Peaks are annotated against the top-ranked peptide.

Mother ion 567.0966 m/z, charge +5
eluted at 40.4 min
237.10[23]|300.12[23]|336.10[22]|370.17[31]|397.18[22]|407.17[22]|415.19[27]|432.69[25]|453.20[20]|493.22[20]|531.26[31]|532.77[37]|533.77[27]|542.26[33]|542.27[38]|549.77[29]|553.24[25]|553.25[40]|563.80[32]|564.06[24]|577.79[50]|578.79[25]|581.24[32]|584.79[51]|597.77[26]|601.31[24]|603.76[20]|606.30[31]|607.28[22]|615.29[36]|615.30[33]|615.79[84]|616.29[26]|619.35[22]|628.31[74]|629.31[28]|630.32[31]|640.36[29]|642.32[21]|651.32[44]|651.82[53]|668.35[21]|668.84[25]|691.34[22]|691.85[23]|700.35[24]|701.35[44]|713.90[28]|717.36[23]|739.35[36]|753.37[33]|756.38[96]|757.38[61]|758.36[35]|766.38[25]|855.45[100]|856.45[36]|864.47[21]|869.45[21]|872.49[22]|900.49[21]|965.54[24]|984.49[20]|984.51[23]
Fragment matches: 553.24 b5-H2O; 563.80 p-H2O^5; 615.29 b11++; 628.31 y6; 629.31 y6 isotope; 668.35 b6-NH3; 700.35 b13++; 717.36 y13++; 756.38 y7; 757.38 y7 isotope; 766.38 b14++; 855.45 y8; 856.45 y8 isotope; 984.51 y9
Proposed sequence: EAEIKNGRLAM[+15.9949]IGMFGLEVQSHVTGK (0.55); EAEIKNGRLAMIGM[+15.9949]FGLEVQSHVTGK (0.35)
Neutral mass: 2830.447 Da

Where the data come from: Sample organism: Euglena gracilis. Euglena gracilis cells were grown aerobically in nitrogen-free medium and then shifted to sealed, dark, non-shaken anaerobic incubation for 2 days, to study metabolic adaptation to anoxia. Global proteome, phosphoproteome and ubiquitome were profiled with three biological replicates per condition; these runs are the ubiquitinome (K-GG enriched) set. Digestion of the proteins employed trypsin. Expect fragment mass errors of up to 0.5 m/z.